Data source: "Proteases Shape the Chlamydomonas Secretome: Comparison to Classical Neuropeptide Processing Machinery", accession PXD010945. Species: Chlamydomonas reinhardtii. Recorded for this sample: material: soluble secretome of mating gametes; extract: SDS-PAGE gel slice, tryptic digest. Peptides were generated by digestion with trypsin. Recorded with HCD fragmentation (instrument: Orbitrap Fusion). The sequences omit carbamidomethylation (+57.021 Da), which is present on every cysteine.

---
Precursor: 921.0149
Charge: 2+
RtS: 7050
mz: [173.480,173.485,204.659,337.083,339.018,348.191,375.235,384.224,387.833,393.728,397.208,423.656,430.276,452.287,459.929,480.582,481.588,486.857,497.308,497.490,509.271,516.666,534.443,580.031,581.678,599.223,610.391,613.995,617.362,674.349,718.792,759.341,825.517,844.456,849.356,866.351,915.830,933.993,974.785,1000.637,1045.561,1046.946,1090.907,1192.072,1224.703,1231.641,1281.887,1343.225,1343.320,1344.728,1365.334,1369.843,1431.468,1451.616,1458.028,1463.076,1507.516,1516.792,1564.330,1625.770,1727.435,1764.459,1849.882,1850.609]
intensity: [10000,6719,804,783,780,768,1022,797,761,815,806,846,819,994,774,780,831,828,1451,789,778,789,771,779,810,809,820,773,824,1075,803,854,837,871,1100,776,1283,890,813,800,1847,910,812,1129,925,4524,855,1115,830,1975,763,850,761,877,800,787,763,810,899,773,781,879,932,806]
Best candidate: LGLNVLWSNQVLELSR
Confidence: 0.90
Mods: none; Chemical formula: C83H137N23O24; Bonds covered: 5 of 15; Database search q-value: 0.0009; Protein's organism: Chlamydomonas reinhardtii; Measured neutral mass: 1840.015 Da; Stretches of unproven order: L1-V5, S8-V11, L12-E13, L14-R16
Labelled peaks:
375.235: y(3) +LSR
617.362: y(5) +LE
1045.561: y(9)
1231.641: y(10) +W
1344.728: y(11) +L
497.308: b(5)
610.391: b(6) +L